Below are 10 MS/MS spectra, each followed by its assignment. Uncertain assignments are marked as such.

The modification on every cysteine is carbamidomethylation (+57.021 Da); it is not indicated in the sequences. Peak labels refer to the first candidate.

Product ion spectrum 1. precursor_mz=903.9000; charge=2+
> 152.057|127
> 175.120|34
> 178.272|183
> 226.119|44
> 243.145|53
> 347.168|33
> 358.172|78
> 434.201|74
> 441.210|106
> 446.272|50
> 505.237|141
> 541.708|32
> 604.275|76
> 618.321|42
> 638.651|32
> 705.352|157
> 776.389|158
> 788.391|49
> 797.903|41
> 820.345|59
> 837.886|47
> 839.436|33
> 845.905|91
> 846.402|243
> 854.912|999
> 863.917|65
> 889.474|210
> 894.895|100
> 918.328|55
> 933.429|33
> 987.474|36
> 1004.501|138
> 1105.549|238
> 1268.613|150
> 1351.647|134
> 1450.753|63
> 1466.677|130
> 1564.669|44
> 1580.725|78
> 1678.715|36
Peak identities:
- 854.912: prec-H3PO4++
- 1105.549: y11
- 889.474: y9
- 776.389: y8
- 705.352: y7
- 1268.613: y12
- 505.237: y5
- 1004.501: y10
- 1351.647: y13-H3PO4
- 1466.677: y14-H3PO4
- 441.210: b4-H3PO4
- 894.895: prec-H2O++
- 1580.725: y15-H3PO4
- 358.172: b3
- 604.275: b5-H3PO4
- 434.201: y4
- 820.345: b7-H3PO4
- 918.328: b7
- 243.145: b2
- 788.391: b15-H3PO4++
- 226.119: b2-NH3
- 618.321: y6
- 987.474: y10-NH3
- 933.429: b8-H3PO4
- 347.168: y3
Proposed sequence: KNDT(ph)YTDLASIASGRD, 99%
Calculated mass: 1805.7833 Da
Order not fixed by the main ion series: K1-N2, G14-D16

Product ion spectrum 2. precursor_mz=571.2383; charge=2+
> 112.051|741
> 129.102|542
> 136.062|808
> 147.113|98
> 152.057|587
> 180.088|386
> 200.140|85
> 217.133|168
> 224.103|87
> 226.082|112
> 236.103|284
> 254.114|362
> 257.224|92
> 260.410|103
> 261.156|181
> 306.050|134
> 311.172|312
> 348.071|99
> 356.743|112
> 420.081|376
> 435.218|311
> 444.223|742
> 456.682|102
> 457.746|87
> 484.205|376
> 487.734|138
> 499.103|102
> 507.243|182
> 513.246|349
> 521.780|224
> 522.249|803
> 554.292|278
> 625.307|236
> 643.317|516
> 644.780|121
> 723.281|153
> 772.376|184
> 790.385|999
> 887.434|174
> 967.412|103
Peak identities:
- 790.385: y8
- 522.249: prec-H3PO4++
- 444.223: y9++
- 129.102: y1-H2O
- 643.317: y7
- 254.114: b3-H3PO4
- 435.218: y9-H2O++
- 625.307: y7-H2O
- 772.376: y8-H2O
- 887.434: y9
- 147.113: y1
- 200.140: y2-H2O
Proposed sequence: SS(ph)PFGGSSHAK, 45%; else S(ph)SPFGGSSHAK, 30%; else SSPFGGSS(ph)HAK, 10%; else SSPFGGS(ph)SHAK, 5%
Positional isomers that this scan does not fully resolve.

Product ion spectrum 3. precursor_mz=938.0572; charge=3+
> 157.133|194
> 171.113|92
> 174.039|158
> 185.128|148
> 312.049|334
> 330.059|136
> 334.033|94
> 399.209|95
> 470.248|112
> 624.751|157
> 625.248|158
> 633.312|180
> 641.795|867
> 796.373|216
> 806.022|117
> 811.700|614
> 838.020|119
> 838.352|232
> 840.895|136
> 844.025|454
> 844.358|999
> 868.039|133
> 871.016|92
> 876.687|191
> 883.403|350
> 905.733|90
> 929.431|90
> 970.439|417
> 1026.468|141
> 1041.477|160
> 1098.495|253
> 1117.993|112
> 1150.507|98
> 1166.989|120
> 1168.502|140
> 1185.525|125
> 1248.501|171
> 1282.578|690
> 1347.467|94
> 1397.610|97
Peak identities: -
Proposed sequence: no peptide assigned

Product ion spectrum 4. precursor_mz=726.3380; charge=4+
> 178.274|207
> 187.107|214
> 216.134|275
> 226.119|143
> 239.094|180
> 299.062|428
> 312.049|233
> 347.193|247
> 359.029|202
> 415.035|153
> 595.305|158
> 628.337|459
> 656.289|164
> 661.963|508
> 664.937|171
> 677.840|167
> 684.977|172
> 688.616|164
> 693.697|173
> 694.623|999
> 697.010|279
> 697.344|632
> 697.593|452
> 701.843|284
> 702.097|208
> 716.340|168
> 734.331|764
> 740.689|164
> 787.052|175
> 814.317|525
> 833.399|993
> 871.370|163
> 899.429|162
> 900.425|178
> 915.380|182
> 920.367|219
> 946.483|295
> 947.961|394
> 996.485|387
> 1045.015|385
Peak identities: -
Proposed sequence: unassigned

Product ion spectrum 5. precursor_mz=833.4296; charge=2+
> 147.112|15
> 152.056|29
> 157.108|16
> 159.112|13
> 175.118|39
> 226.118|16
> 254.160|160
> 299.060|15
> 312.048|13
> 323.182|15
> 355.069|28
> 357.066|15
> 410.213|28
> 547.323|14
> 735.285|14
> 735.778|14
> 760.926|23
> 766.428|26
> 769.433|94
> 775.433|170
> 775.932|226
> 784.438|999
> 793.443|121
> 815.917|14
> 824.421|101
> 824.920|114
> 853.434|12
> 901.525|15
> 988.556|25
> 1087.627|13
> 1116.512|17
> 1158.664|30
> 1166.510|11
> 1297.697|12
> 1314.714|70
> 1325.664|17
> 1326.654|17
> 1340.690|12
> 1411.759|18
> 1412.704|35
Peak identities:
- 784.438: prec-H3PO4++
- 254.160: b2
- 824.920: prec-NH3++
- 824.421: prec-H2O++
- 1314.714: y13-H3PO4
- 175.118: y1
- 1412.704: y13
- 1158.664: y11
- 410.213: b4-H3PO4
- 988.556: y9
- 1411.759: y14-H3PO4
- 1326.654: y12 iso1
- 1325.664: y12
- 157.108: y1-H2O
- 323.182: b3-H2O
- 901.525: y8
- 1087.627: y10
Proposed sequence: RPSS(ph)AVSLNMALLAR, 65%; else RPS(ph)SAVSLNMALLAR, 30%
Positional isomers that this scan does not fully resolve.

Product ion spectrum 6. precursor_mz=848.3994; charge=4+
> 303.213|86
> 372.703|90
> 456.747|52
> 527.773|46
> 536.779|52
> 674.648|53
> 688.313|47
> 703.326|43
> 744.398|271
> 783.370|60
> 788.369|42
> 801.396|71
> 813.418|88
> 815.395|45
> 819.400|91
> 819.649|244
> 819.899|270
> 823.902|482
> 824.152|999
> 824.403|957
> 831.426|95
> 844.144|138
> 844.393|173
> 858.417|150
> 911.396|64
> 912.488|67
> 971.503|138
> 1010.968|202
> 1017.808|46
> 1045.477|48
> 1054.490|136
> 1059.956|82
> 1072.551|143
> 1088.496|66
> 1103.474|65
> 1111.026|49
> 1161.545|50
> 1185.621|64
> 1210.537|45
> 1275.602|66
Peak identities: -
Proposed sequence: unidentified

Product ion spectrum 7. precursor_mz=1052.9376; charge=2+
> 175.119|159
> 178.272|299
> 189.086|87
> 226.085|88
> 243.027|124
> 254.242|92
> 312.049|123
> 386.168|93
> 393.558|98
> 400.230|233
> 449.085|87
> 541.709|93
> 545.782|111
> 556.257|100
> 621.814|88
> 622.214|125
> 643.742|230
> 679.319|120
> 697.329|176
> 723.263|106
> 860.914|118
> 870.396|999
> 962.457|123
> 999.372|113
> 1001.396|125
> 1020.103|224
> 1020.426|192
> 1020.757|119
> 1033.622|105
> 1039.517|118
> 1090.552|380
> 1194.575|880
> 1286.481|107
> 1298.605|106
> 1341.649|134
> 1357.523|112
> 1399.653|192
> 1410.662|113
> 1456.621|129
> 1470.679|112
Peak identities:
- 870.396: y7
- 1194.575: y10
- 400.230: y3
- 175.119: y1
- 1341.649: y11
- 1410.662: y12-H3PO4
- 386.168: b4-H3PO4
- 189.086: b2
Proposed sequence: TSS(ph)QLS(ph)FPNIPEDEPQR, 80%; else TS(ph)SQLS(ph)FPNIPEDEPQR, 10%; else T(ph)SSQLS(ph)FPNIPEDEPQR, 5%
Positional isomers that this scan does not fully resolve.

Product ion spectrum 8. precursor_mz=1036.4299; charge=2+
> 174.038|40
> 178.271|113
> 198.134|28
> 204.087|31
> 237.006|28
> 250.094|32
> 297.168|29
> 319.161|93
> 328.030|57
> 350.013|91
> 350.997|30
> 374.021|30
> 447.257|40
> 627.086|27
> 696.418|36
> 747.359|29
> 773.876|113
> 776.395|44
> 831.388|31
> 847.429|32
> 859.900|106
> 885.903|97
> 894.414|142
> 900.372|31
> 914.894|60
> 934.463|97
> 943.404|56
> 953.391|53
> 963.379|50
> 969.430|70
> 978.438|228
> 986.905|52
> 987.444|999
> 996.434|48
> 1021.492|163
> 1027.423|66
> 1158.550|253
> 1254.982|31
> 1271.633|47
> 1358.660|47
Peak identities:
- 987.444: prec-H3PO4++
- 1158.550: y11
- 1021.492: y10
- 894.414: y18-H3PO4++
- 773.876: y15++
- 859.900: y17++
- 934.463: y9
- 319.161: y3
- 1027.423: prec-H2O++
- 943.404: y18++
- 953.391: b10-H3PO4
- 963.379: b19++
- 1358.660: y13
- 1271.633: y12
- 776.395: y7
- 447.257: y4
- 847.429: y8
- 831.388: y16++
Proposed sequence: ADS(ph)GDTSSIHSSANNTKGDK, 98%
Calculated mass: 2070.8491 Da
Order not fixed by the main ion series: A1-D2, T6-S7, N14-T16, G18-D19

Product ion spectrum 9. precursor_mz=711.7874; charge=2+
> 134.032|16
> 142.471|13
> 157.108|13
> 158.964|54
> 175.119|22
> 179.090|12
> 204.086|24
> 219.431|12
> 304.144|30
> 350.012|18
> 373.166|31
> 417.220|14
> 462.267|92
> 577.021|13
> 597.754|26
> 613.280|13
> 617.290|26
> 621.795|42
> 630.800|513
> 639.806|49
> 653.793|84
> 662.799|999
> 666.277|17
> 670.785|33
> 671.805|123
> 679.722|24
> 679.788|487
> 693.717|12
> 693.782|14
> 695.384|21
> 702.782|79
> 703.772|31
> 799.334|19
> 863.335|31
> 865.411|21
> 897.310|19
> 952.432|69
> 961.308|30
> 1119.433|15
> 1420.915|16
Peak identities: -
Proposed sequence: no peptide assigned

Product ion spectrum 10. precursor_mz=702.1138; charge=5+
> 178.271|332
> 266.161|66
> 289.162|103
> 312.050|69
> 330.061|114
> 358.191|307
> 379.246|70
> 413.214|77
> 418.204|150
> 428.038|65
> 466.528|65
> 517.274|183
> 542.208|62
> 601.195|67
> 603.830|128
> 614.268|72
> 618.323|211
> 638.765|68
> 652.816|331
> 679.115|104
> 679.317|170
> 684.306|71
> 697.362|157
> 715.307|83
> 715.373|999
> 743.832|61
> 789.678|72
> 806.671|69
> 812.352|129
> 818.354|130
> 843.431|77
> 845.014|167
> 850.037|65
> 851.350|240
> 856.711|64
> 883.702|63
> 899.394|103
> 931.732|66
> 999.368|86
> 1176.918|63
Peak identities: -
Proposed sequence: none found

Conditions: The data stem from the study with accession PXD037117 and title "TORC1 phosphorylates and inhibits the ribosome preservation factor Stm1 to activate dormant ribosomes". Organisms in this study: Saccharomyces cerevisiae and Homo sapiens. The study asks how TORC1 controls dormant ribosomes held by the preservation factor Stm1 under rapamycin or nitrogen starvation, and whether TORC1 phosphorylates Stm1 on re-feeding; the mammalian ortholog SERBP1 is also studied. Cells lysed in guanidine HCl, reduced, alkylated with chloroacetamide, trypsin digested, C18 desalted, Fe(III)-IMAC phosphopeptide enrichment; EASY-nLC 1200 C18 nanoLC, Orbitrap Fusion Lumos DDA with HCD and Orbitrap MS2. The instrument used was Orbitrap Fusion Lumos.